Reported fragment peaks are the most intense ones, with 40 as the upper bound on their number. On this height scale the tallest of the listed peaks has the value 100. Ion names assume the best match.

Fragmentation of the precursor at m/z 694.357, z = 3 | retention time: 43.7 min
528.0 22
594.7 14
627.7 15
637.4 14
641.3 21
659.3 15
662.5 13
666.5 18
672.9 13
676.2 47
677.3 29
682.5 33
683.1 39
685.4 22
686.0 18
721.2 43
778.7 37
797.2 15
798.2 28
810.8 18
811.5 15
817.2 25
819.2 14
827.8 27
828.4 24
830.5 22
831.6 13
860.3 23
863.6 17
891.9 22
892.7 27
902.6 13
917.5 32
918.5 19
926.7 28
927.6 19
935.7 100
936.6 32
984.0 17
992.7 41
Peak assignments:
830.5 y7
917.5 y8
528.0 y9 2+
721.2 y12 2+
778.7 y13 2+
863.6 y15 2+
935.7 y17 2+
992.7 y18 2+
641.3 b7
831.6 y7 iso1
918.5 y8 iso1
Peptide matches:
- PNSGAVDWTVHSGPQLLFR 99%
Matched intensity: 36% | Cleavages seen: 8 of 18 | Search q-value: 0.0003 | Measured neutral mass: 2080.049 Da | Peptide ends: one end was not made by the enzyme | Residues whose order the peaks leave open: S3-G4, A5-V6, W8-V10, G13-R19

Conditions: Recorded for this sample: run type: standard; material: synthetic tryptic peptide pool. MS instrument: Orbitrap Fusion ETD | fragmentation: CID. Fragment tolerance: 0.5 m/z. The sample consists of synthetic peptides.